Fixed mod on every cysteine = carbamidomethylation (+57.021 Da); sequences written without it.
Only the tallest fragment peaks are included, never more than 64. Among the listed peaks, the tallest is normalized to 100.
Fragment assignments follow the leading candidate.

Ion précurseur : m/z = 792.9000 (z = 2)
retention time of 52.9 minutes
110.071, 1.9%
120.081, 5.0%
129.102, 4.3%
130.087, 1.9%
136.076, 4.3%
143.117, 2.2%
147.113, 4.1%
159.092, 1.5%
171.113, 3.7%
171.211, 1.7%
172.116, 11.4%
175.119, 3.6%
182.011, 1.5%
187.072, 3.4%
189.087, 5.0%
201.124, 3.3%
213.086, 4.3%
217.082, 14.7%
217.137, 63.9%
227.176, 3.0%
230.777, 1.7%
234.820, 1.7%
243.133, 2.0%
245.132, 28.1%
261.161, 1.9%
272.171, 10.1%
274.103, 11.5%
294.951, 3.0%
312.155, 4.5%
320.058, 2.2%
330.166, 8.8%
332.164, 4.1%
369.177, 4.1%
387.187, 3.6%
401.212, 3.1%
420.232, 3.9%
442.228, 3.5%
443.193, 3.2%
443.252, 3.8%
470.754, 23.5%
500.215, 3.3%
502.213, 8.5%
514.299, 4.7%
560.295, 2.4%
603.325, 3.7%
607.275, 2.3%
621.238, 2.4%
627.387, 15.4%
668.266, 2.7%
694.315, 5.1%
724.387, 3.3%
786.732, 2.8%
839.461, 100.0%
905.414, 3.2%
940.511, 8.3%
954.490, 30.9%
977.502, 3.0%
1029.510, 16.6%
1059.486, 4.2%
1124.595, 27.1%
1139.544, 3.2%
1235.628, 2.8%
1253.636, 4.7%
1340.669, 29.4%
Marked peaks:
272.17 → y2 +RP
401.21 → y3 +E
514.30 → y4 +L
627.39 → y5 +L
839.46 → y7 +PD
420.23 → y7^2+
954.49 → y8 +D
1124.60 → y10 +GL
1253.64 → y11 +E
1340.67 → y12 +S
245.13 → b2 +MI
332.16 → b3 +S
1235.63 → y11-H2O
443.19 → b4-H2O
500.22 → b5-H2O
217.14 → a2
143.12 → internal-GL-CO
171.11 → internal-GL
187.07 → internal-EG
189.09 → internal-SE-CO
201.12 → internal-IS
213.09 → internal-DP
217.08 → internal-SE
227.18 → internal-LL
243.13 → internal-LE
274.10 → internal-SEG
312.16 → internal-ISE-H2O
330.17 → internal-ISE
387.19 → internal-ISEG
Peptide call: MISEGLDPDLLERP, probability 0.99
Chemical formula: C68H113N17O24S
Monoisotopic mass: 1583.7865 Da
Precursor mass error: -0.7 ppm
Cleavages seen: 9 of 13
Measured neutral mass: 1583.785 Da
Stretches of unproven order: M1-I2, G5-L6, P8-D9, R13-P14

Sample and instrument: The origin of the sample is Homo sapiens. Fragmentation by HCD.